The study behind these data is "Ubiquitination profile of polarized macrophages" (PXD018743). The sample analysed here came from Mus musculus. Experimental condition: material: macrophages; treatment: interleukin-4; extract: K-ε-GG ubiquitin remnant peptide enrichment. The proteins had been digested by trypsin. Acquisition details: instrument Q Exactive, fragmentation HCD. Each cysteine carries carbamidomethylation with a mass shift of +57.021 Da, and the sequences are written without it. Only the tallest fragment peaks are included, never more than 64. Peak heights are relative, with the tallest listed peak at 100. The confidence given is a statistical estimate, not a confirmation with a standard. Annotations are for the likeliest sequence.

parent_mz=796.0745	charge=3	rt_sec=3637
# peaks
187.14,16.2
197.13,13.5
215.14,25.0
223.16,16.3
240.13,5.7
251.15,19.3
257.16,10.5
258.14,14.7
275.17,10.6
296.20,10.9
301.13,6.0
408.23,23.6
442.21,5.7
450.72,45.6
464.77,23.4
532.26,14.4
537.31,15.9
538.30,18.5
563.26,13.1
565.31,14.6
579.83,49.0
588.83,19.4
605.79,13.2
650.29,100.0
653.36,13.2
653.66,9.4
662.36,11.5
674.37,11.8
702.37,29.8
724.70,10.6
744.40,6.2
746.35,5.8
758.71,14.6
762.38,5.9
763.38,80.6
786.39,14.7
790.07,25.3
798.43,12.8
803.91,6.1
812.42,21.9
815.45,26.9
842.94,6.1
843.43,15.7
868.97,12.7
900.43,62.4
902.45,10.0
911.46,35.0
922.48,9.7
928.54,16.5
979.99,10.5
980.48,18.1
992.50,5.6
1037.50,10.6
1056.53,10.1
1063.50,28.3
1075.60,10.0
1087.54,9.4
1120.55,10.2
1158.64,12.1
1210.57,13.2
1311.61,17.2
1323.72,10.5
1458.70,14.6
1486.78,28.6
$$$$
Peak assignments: 275.17 is y2 +QK; 563.26 is y4 +CQ; 650.29 is y5 +S; 763.38 is y6 +I; 900.43 is y7 +H; 450.72 is y7(2+); 1063.50 is y8 +Y; 532.26 is y8(2+); 1210.57 is y9 +F; 605.79 is y9(2+); 1311.61 is y10 +T; 1458.70 is y11 +F; 786.39 is y12(2+) +L; 842.94 is y13(2+) +L; 911.46 is y14(2+) +H; 979.99 is y15(2+) +H; 724.70 is y17(3+) +VN; 215.14 is b2 +LT; 565.31 is b5 +VNH; 702.37 is b6 +H; 815.45 is b7 +L; 408.23 is b7(2+); 928.54 is b8 +L; 464.77 is b8(2+); 1075.60 is b9 +F; 538.30 is b9(2+); 588.83 is b10(2+) +T; 1323.72 is b11 +F; 662.36 is b11(2+); 1486.78 is b12 +Y; 812.42 is b13(2+) +H; 868.97 is b14(2+) +I; 992.50 is b16(2+) +SC; 1056.53 is b17(2+) +Q; 1120.55 is b18(2+) +Q; 257.16 is y2-H2O; 258.14 is y2-NH3; 746.35 is y6-NH3; 442.21 is y7-NH3(2+); 902.45 is y14-H2O(2+); 197.13 is b2-H2O; 296.20 is b3-H2O; 798.43 is b7-NH3; 1158.64 is b10-H2O; 579.83 is b10-H2O(2+); 653.36 is b11-H2O(2+); 803.91 is b13-NH3(2+); 187.14 is a2; 537.31 is a5; 674.37 is a6; 790.07 is parent-H2O(3+); 223.16 is internal-HL-CO; 251.15 is internal-HL; 301.13 is internal-YH
Putative IDs:
#1 LTVNHHLLFTFYHISCQQK - 99%
Mods: only the fixed ones | Calculated mass: 2385.2052 Da | Error: -1.5 ppm | Source protein: Dedicator of cytokinesis protein 8 (Dock8, Q8C147) | Species: Mus musculus